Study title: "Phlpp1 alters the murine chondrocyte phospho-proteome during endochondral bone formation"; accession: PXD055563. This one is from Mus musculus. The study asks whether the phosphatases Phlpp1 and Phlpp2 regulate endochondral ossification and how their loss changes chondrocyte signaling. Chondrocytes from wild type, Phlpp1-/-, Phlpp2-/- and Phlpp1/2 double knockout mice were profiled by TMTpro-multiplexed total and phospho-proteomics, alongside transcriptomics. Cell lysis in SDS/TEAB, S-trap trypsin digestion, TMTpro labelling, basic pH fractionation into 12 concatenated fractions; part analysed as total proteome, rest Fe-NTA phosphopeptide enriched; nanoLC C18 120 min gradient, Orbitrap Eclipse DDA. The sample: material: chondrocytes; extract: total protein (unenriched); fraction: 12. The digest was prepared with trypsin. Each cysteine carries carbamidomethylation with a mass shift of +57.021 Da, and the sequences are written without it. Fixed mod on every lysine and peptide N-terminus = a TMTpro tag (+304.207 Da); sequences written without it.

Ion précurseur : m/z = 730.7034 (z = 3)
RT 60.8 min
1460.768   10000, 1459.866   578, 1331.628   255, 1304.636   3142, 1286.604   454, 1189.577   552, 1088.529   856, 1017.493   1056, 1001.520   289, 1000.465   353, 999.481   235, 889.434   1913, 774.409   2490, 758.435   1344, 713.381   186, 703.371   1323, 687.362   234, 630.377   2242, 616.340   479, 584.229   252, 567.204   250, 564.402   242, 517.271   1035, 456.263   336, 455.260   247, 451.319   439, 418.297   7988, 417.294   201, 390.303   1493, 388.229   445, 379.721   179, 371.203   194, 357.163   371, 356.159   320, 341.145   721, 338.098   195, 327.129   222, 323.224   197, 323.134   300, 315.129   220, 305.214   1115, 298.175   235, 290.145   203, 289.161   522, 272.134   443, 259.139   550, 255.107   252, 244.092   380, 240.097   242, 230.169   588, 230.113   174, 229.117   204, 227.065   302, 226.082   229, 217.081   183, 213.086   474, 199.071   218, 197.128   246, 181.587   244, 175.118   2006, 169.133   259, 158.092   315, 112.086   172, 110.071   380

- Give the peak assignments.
  112.086: R-NH3 immonium; 158.092: y1-NH3; 175.118: y1; 199.071: int. DT-H2O; 213.086: int. PD; 217.081: int. DT; 229.117: int. VE; 244.092: int. DQ; 259.139: y4++; 272.134: y2-NH3; 289.161: y2; 305.214: whole tag; 315.129: int. AQD; 341.145: int. PDQ; 371.203: y3-NH3; 388.229: y3; 390.303: a1; 418.297: b1; 517.271: y4; 584.229: int. PDQQD; 616.340: y5; 630.377: b3; 703.371: y6; 758.435: b4; 774.409: y7; 889.434: y8; 999.481: y9-H2O; 1000.465: y9-NH3; 1001.520: b6; 1017.493: y9; 1088.529: y10; 1189.577: y11; 1286.604: y12-H2O

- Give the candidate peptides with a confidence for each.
  LPDQQDTAQDASVEVNR
Match confidence: 99%

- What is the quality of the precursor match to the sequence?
  The error is -0.1 ppm relative to the theoretical m/z of 730.7034.